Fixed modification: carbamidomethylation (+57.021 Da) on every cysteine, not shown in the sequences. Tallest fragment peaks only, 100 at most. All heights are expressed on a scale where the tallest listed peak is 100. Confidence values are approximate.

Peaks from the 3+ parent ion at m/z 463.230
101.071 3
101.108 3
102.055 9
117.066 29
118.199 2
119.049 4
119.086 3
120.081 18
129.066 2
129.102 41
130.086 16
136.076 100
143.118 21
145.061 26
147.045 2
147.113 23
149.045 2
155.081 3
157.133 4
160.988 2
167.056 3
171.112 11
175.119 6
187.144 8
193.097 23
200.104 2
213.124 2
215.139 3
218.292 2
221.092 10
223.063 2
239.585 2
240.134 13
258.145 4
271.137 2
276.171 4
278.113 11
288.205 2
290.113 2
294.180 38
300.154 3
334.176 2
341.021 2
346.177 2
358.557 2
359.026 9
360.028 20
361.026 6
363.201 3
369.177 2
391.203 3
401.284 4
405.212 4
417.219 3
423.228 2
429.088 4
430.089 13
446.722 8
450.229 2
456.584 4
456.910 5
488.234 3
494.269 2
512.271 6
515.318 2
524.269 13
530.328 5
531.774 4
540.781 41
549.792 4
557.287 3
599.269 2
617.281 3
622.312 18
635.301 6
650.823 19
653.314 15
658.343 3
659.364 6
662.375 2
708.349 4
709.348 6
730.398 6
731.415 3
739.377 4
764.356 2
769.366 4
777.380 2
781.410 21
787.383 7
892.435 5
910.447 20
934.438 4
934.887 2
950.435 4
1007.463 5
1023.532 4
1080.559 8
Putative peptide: SGYGLEKETEFK 99%
PTMs: none; Theoretical neutral mass: 1386.6667 Da; Explained intensity: 73%; Bond coverage: 11 of 11; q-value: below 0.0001; Source protein: Imidazolonepropionase (hutI, A0ABN3ZFY3); Protein positions: 150-161; Species: Bacillus atrophaeus; Measured neutral mass: 1386.668 Da
Matched peaks: K immonium = 101.11 | E immonium = 102.06 | a2 = 117.07 | F immonium = 120.08 | y1-H2O = 129.10 | y1-NH3 = 130.09 | Y immonium = 136.08 | int(GL-CO) = 143.12 | b2 = 145.06 | y1 = 147.11 | int(GL) = 171.11 | int(GY-CO) = 193.10 | int(GY) = 221.09 | int(EK-H2O) = 240.13 | int(EK) = 258.15 | y2-H2O = 276.17 | int(GYG) = 278.11 | b3-H2O = 290.11 | y2 = 294.18 | int(GLE) = 300.15 | int(YGL) = 334.18 | y6++ = 391.20 | y3-H2O = 405.21 | y3 = 423.23 | y7-H2O++ = 446.72 | int(EKET) = 488.23 | y8++ = 512.27 | y4 = 524.27 | y9-H2O++ = 531.77 | y9++ = 540.78 | y10++ = 622.31 | y5-H2O = 635.30 | y11++ = 650.82 | y5 = 653.31 | y6 = 781.41 | y7-H2O = 892.44 | y7 = 910.45 | y8 = 1023.53 | y9 = 1080.56

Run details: The sample was taken from Bacillus atrophaeus ATCC 9372. Conditions of this sample: strain: ATCC 9372; material: spores; extract: SDS-PAGE single band, trypsin digest. The peptides result from digestion with trypsin. The mass spectrometer was Q Exactive HF.